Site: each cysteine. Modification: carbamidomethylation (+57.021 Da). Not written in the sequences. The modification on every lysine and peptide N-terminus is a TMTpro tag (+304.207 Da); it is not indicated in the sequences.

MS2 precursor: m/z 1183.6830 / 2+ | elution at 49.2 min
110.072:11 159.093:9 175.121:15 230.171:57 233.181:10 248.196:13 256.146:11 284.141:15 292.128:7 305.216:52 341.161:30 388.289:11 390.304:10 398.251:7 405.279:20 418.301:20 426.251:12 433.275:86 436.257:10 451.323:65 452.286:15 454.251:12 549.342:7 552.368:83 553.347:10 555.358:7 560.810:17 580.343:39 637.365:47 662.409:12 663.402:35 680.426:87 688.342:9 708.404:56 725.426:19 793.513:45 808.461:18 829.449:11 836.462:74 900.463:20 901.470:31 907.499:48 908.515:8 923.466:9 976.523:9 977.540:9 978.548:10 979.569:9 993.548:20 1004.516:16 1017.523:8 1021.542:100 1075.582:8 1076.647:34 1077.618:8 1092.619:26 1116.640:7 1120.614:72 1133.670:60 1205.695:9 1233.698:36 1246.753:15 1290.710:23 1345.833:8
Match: QFGAQANVIGPWIQTK, probability 0.99
Mods: only the fixed ones
Elemental formula: C97[13C]14H174N24[15N]4O28
Calculated monoisotopic mass: 2365.3403 Da
Species: Mus musculus
Observed mass: 2365.351 Da
Residues the ladder does not order: P11-W12
What each peak is: W immonium 159.093 | PW-CO internal 256.146 | PW internal 284.141 | whole tag 305.216 | GPW internal 341.161 | a1 405.279 | b1 433.275 | y1 451.323 | y2 552.368 | b2 580.343 | b3 637.365 | y3-NH3 663.402 | y3 680.426 | b4 708.404 | y4 793.513 | a5 808.461 | b5 836.462 | b6 907.499 | a7 993.548 | b7-NH3 1004.516 | b7 1021.542 | y6 1076.647 | a8 1092.619 | y7-NH3 1116.640 | b8 1120.614 | y7 1133.670 | a9 1205.695 | b9 1233.698 | y8 1246.753 | b10 1290.710 | y9 1345.833

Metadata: Sample organism: Mus musculus. Chronic restraint stress was used to model depression in mice, and proteins of the medial prefrontal cortex were compared between stressed and control mice by TMT-labelled quantitative proteomics. Differential proteins were analysed for functional enrichment, pointing to synaptic function, autophagy and Wnt2b/beta-catenin signalling. The sample: material: medial prefrontal cortex. Proteolytic enzyme: trypsin. The spectra were recorded on Orbitrap Fusion Lumos.